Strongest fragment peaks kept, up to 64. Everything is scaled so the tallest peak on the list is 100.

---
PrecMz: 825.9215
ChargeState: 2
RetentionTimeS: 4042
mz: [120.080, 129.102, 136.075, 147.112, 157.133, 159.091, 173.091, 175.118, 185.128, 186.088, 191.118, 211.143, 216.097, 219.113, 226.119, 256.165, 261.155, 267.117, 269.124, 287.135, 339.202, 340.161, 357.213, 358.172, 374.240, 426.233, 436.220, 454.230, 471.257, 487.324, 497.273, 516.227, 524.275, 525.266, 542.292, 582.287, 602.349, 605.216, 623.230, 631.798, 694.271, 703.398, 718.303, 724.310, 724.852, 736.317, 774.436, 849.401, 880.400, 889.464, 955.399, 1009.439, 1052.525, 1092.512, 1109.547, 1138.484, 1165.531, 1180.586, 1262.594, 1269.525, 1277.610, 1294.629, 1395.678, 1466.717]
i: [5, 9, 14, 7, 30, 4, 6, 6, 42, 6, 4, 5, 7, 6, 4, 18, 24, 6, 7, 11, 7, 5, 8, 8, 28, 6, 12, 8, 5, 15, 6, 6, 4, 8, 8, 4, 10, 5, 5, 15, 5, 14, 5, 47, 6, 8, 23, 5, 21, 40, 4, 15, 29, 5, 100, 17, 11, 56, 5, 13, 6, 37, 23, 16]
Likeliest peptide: ALATNAGYDATDILNK, 99%
PTMs: none | Calculated mass: 1649.8261 Da | Precursor error: +1.4 ppm | Intensity explained: 71% | Bonds covered: 14 of 15 | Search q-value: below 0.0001 | Protein's organism: Toxoplasma gondii | Neutral mass: 1649.828 Da
Ion assignments: 129.10: y1-H2O | 136.08: immonium Y | 147.11: y1 | 157.13: a2 | 173.09: AT internal | 185.13: b2 | 186.09: NA internal | 216.10: TN internal | 256.17: b3 | 261.16: y2 | 269.12: ATN-H2O internal | 287.14: ATN internal | 339.20: b4-H2O | 357.21: b4 | 358.17: ATNA internal | 374.24: y3 | 454.23: b5-NH3 | 471.26: b5 | 487.32: y4 | 525.27: b6-NH3 | 542.29: b6 | 582.29: b7-NH3 | 602.35: y5 | 703.40: y6 | 724.85: y14-H2O++ | 774.44: y7 | 889.46: y8 | 1052.53: y9 | 1092.51: y10-NH3 | 1109.55: y10 | 1180.59: y11 | 1277.61: b13 | 1294.63: y12 | 1395.68: y13 | 1466.72: y14

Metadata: The sample material stems from Toxoplasma gondii ME49. Sample conditions: strain: ME49; extract: in-gel tryptic digest. The protease here was trypsin. Instrument: Orbitrap Eclipse.